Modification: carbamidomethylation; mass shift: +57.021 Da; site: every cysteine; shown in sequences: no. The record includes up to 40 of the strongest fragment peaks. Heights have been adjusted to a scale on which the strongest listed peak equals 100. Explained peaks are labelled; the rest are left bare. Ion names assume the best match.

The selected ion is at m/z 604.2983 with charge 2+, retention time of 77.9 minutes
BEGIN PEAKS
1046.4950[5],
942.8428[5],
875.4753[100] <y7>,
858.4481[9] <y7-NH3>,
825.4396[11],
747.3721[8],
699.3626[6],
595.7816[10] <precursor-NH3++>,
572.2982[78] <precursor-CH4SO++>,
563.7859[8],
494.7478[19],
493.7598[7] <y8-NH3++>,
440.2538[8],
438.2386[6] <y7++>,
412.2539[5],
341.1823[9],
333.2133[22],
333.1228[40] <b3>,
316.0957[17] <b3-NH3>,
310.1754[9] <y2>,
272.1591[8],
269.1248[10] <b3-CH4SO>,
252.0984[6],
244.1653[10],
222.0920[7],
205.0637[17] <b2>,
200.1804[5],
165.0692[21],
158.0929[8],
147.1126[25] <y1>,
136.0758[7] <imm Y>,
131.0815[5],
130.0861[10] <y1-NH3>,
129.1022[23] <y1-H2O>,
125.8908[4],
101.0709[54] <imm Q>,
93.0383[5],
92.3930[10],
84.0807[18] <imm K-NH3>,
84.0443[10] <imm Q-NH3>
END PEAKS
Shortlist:
1. M[+15.9949]GQPNRPTYK (prob. 0.90)
PTMs: oxidation on M1
Formula: C51H82N16O16S
Intensity explained: 70%
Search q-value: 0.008
Observed mass: 1206.582 Da

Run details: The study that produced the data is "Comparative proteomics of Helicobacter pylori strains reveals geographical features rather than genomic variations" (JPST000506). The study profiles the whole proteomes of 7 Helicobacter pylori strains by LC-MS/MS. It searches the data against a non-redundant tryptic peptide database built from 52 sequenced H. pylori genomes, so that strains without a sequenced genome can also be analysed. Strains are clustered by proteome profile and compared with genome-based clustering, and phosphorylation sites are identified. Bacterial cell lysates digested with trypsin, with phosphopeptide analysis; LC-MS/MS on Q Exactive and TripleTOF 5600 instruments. Experimental condition: organism: Helicobacter pylori. Protein digestion was performed with trypsin.